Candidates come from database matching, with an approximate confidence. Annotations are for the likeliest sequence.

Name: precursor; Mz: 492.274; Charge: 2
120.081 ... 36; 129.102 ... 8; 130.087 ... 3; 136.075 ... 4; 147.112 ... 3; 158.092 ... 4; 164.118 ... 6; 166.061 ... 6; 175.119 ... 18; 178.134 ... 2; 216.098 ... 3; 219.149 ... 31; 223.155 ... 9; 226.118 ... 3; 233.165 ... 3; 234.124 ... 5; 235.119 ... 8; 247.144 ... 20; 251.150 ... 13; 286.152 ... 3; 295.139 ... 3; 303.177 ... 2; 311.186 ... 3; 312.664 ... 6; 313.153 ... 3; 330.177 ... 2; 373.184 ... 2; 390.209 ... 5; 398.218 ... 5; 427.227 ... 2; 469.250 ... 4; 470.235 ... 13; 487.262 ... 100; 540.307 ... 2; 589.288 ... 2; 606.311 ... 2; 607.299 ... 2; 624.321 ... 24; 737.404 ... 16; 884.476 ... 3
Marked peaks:
ion	m/z
y1 +R	175.119
y2 +Q	303.177
y3 +S	390.209
y4 +P	487.262
y5 +H	624.321
y5 2+	312.664
y6 +L	737.404
y7 +F	884.476
b2 +VF	247.144
y1-NH3	158.092
y2-NH3	286.152
y3-NH3	373.184
y4-H2O	469.250
y4-NH3	470.235
y5-H2O	606.311
y5-NH3	607.299
a2	219.149
int SQ	216.098
int LH-CO	223.155
int HP	235.119
int LH	251.150
int PSQ-H2O	295.139
int PSQ	313.153
int FLH	398.218
imm(F)	120.081
Suggested sequence: VFLHPSQR
Confidence in the match: near certain
Mods: none
Chemical formula: C45H70N14O11
Theoretical neutral mass: 982.5348 Da
Backbone bonds with an ion: 7 of 7
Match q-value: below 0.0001
Species: Proteus mirabilis

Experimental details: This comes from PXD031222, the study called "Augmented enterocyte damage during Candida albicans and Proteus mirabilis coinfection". Organisms in this study: Candida albicans and Proteus mirabilis HI4320. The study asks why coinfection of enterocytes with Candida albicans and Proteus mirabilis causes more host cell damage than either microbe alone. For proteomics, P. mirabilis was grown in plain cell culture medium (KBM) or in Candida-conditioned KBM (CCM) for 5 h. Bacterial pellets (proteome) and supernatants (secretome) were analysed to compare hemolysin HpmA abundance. Proteins were digested with trypsin. Spectra from Q Exactive HF.